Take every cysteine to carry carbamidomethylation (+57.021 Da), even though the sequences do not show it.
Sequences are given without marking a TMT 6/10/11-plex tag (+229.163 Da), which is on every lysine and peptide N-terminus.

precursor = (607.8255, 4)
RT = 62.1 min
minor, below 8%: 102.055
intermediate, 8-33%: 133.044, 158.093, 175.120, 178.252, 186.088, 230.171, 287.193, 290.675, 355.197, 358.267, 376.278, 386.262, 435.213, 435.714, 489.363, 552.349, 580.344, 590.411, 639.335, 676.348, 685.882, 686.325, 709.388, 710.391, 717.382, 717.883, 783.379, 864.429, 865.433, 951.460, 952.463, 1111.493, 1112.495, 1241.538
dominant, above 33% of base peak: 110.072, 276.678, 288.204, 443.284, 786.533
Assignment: DKANM(ox)NEVGVIPGETSHR (90%)
PTMs: oxidation on M5
Formula: C96[13C]8H172N28[15N]2O34S
Bonds covered: 5 of 17
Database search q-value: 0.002
From protein: Iron-sulfur cluster carrier protein (Dhaf_3049, B8G011)
Location: 88-105
Ion assignments:
y1	175.120
y6	686.325
y7	783.379
b7++	639.335
b9++	717.382
y1-NH3	158.093
imm. E	102.055
imm. H	110.072
tag ion	230.171
b9++ 13C	717.883

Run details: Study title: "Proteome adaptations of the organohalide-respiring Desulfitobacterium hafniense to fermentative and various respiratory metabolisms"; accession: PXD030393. The biological source of the sample is Desulfitobacterium hafniense DCB-2. The sample: strain: DCB-2; material: cells; extract: OFF-Gel peptide fraction; fraction: 05. enzyme=trypsin. The mass spectrometer used was Orbitrap Fusion Lumos, with HCD as the fragmentation method.